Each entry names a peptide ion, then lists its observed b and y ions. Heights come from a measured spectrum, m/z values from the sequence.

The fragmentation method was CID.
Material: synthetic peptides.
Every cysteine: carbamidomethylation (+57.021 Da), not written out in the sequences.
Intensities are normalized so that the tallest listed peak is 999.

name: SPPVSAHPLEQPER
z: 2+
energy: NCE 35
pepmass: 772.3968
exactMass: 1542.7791
mzs: [282.14, 381.21, 401.21, 468.25, 503.26, 508.26, 529.27, 539.28, 572.29, 582.29, 658.32, 676.34, 680.35, 685.34, 728.88, 868.45, 886.48, 1005.51, 1015.52, 1076.55, 1143.58, 1163.58, 1262.65, 1359.70, 1369.67]
intensities: [20, 80, 190, 50, 80, 10, 170, 140, 30, 100, 350, 410, 999, 30, 370, 719, 50, 350, 250, 90, 90, 170, 90, 160, 30]
label: ["b3", "b4", "y3", "b5", "y8(2+)", "b10(2+)", "y4", "b6", "b11(2+)", "y10(2+)", "y5", "b7", "y12(2+)", "b13(2+)", "y13(2+)", "y7", "b9", "y8", "b10", "y9", "b11", "y10", "y11", "y12", "b13"]

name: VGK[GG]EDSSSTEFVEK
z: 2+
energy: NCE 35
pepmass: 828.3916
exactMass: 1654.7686
mzs: [276.16, 375.22, 399.24, 522.29, 528.28, 567.75, 641.28, 643.30, 651.33, 690.82, 730.34, 750.35, 752.38, 755.34, 778.86, 817.37, 839.41, 904.40, 926.45, 1005.45, 1013.48, 1128.51, 1134.49, 1257.55, 1281.56, 1380.63, 1509.67]
intensities: [120, 210, 519, 460, 290, 10, 20, 340, 170, 10, 190, 829, 220, 30, 609, 90, 330, 80, 509, 80, 819, 999, 260, 889, 230, 300, 150]
label: ["y2", "y3", "b3", "y4", "b4", "b10(2+)", "b11(2+)", "b5", "y5", "b12(2+)", "b6", "y12(2+)", "y6", "b13(2+)", "y13(2+)", "b7", "y7", "b8", "y8", "b9", "y9", "y10", "b10", "y11", "b11", "b12", "b13"]

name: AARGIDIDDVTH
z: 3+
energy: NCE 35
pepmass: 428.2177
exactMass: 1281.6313
mzs: [129.07, 143.08, 156.08, 235.15, 236.11, 257.12, 292.66, 293.63, 299.18, 349.20, 350.17, 356.19, 406.72, 407.68, 464.23, 469.29, 471.22, 513.76, 564.29, 570.79, 584.32, 586.25, 606.30, 697.40, 699.33, 812.43, 814.36]
intensities: [30, 20, 40, 30, 20, 80, 200, 240, 40, 460, 529, 200, 659, 320, 210, 150, 539, 90, 40, 50, 849, 999, 20, 160, 130, 20, 30]
label: ["y2(2+)", "b2", "y1", "b5(2+)", "y4(2+)", "y2", "b6(2+)", "y5(2+)", "b3", "b7(2+)", "y6(2+)", "y3", "b8(2+)", "y7(2+)", "b9(2+)", "b5", "y4", "b10(2+)", "b11(2+)", "y10(2+)", "b6", "y5", "y11(2+)", "b7", "y6", "b8", "y7"]

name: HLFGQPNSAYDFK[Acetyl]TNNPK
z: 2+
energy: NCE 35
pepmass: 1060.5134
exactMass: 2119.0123
mzs: [358.21, 398.22, 455.24, 472.25, 573.30, 583.30, 584.79, 680.35, 743.40, 769.37, 774.37, 794.39, 824.89, 833.40, 861.91, 881.43, 890.47, 935.44, 938.93, 952.46, 987.46, 991.98, 1005.50, 1115.53, 1168.56, 1230.55, 1239.60, 1326.63, 1377.62, 1440.68, 1537.73, 1547.73, 1648.78, 1665.79, 1722.81, 1762.82, 1869.88, 1876.86]
intensities: [20, 50, 40, 80, 130, 490, 150, 10, 120, 140, 10, 70, 40, 20, 10, 70, 470, 330, 30, 120, 30, 130, 190, 90, 220, 290, 100, 140, 70, 50, 999, 120, 70, 30, 230, 30, 270, 80]
label: ["y3", "b3", "b4", "y4", "y5", "b5", "y9(2+)", "b6", "y6", "y13(2+)", "b13(2+)", "b7", "b14(2+)", "y14(2+)", "y15(2+)", "b8", "y7", "y16(2+)", "b16(2+)", "b9", "b17(2+)", "y17(2+)", "y8", "b10", "y9", "b11", "y10", "y11", "b12", "y12", "y13", "b13", "b14", "y14", "y15", "b15", "y16", "b16"]

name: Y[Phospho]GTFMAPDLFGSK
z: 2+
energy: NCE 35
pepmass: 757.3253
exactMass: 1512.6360
mzs: [291.17, 301.06, 402.11, 417.72, 438.23, 549.17, 551.32, 607.30, 635.81, 666.35, 680.21, 763.40, 834.44, 848.30, 963.33, 965.48, 1076.42, 1112.54, 1223.48, 1270.61, 1280.51, 1367.54]
intensities: [70, 50, 140, 10, 140, 90, 120, 60, 60, 50, 549, 420, 999, 20, 20, 400, 70, 150, 110, 30, 10, 50]
label: ["y3", "b2", "b3", "y8(2+)", "y4", "b4", "y5", "y11(2+)", "y12(2+)", "y6", "b5", "y7", "y8", "b7", "b8", "y9", "b9", "y10", "b10", "y12", "b11", "b12"]

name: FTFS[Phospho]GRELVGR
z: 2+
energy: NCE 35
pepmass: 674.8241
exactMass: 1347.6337
mzs: [232.14, 249.12, 287.17, 331.21, 365.22, 393.73, 396.19, 444.29, 453.18, 477.23, 509.72, 550.77, 559.26, 563.19, 573.34, 587.77, 601.29, 729.44, 776.31, 786.46, 905.36, 953.46, 1018.44, 1100.52, 1117.51, 1174.53]
intensities: [360, 90, 619, 230, 40, 999, 10, 480, 70, 480, 110, 320, 140, 210, 609, 170, 440, 20, 220, 679, 200, 140, 90, 140, 290, 100]
label: ["y2", "b2", "y5(2+)", "y3", "y6(2+)", "y7(2+)", "b3", "y4", "b7(2+)", "y8(2+)", "b8(2+)", "y9(2+)", "b9(2+)", "b4", "y5", "b10(2+)", "y10(2+)", "y6", "b6", "y7", "b7", "y8", "b8", "y9", "b9", "b10"]

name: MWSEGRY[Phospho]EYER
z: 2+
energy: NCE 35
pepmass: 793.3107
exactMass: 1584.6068
mzs: [304.16, 318.13, 374.17, 405.16, 420.15, 467.22, 495.68, 498.20, 526.71, 534.20, 560.20, 591.22, 596.27, 634.75, 641.73, 706.25, 727.79, 747.32, 839.30, 990.35, 995.40, 1052.42, 1119.40, 1181.46, 1268.49, 1282.46, 1411.50]
intensities: [110, 150, 10, 60, 10, 490, 20, 50, 999, 40, 30, 110, 70, 939, 30, 60, 340, 150, 190, 50, 40, 270, 420, 20, 120, 150, 519]
label: ["y2", "b2", "b6(2+)", "b3", "y5(2+)", "y3", "b7(2+)", "y6(2+)", "y7(2+)", "b4", "b8(2+)", "b5", "y4", "y9(2+)", "b9(2+)", "b10(2+)", "y10(2+)", "b6", "y5", "b7", "y6", "y7", "b8", "y8", "y9", "b9", "b10"]

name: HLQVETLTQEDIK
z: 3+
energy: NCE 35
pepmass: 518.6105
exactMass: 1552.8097
mzs: [251.15, 260.20, 304.16, 316.67, 354.69, 367.19, 375.22, 379.21, 411.23, 423.73, 461.75, 474.26, 478.28, 504.27, 590.30, 607.32, 632.33, 647.82, 704.36, 708.37, 733.37, 821.45, 846.46, 922.50, 947.50]
intensities: [36, 589, 107, 36, 196, 268, 71, 54, 321, 161, 696, 250, 178, 232, 143, 268, 464, 214, 696, 321, 999, 214, 89, 18, 89]
label: ["b2", "y2", "b5(2+)", "y5(2+)", "b6(2+)", "y6(2+)", "y3", "b3", "b7(2+)", "y7(2+)", "b8(2+)", "y8(2+)", "b4", "y4", "b10(2+)", "b5", "y5", "b11(2+)", "b12(2+)", "b6", "y6", "b7", "y7", "b8", "y8"]

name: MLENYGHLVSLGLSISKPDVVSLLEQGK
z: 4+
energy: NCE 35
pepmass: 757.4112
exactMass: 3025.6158
mzs: [245.13, 332.19, 344.21, 374.17, 387.72, 423.18, 437.26, 461.24, 479.73, 488.22, 504.96, 529.26, 544.30, 571.66, 572.78, 574.32, 590.67, 592.83, 615.00, 628.37, 629.32, 647.35, 651.28, 656.88, 657.83, 685.69, 687.40, 690.40, 700.39, 708.30, 714.37, 718.71, 728.09, 773.78, 774.44, 780.75, 792.79, 800.45, 814.43, 818.44, 845.36, 847.14, 856.99, 857.95, 873.50, 885.50, 899.15, 921.99, 928.17, 941.84, 942.05, 958.45, 960.84, 965.87, 970.52, 972.57, 985.56, 1028.03, 1035.10, 1057.51, 1077.57, 1087.60, 1091.64, 1127.10, 1144.55, 1170.62, 1184.65, 1227.16, 1257.63, 1283.70, 1314.65]
intensities: [10, 60, 40, 20, 30, 40, 80, 390, 80, 30, 20, 80, 20, 40, 50, 889, 20, 60, 40, 30, 90, 30, 50, 330, 330, 40, 280, 70, 549, 70, 200, 210, 60, 30, 949, 210, 120, 729, 100, 80, 20, 20, 599, 390, 110, 779, 160, 320, 390, 60, 80, 60, 100, 200, 30, 70, 300, 110, 40, 120, 999, 20, 20, 340, 50, 200, 110, 110, 40, 20, 40]
label: ["b2", "y3", "y6(2+)", "b3", "y7(2+)", "b7(2+)", "y8(2+)", "y4", "b8(2+)", "b4", "y14(3+)", "b9(2+)", "y10(2+)", "y16(3+)", "b10(2+)", "y5", "y17(3+)", "y11(2+)", "b17(3+)", "y18(3+)", "b11(2+)", "b18(3+)", "b5", "y12(2+)", "b12(2+)", "b19(3+)", "y6", "y20(3+)", "y13(2+)", "b6", "b13(2+)", "b20(3+)", "y21(3+)", "y22(3+)", "y7", "b22(3+)", "y23(3+)", "y15(2+)", "b15(2+)", "b23(3+)", "b7", "y24(3+)", "y16(2+)", "b16(2+)", "y8", "y17(2+)", "b25(3+)", "b17(2+)", "y26(3+)", "b26(3+)", "y18(2+)", "b8", "b27(3+)", "y27(3+)", "b18(2+)", "y9", "y19(2+)", "b19(2+)", "y20(2+)", "b9", "b20(2+)", "y10", "y21(2+)", "b21(2+)", "b10", "b22(2+)", "y11", "b23(2+)", "b11", "b24(2+)", "b12"]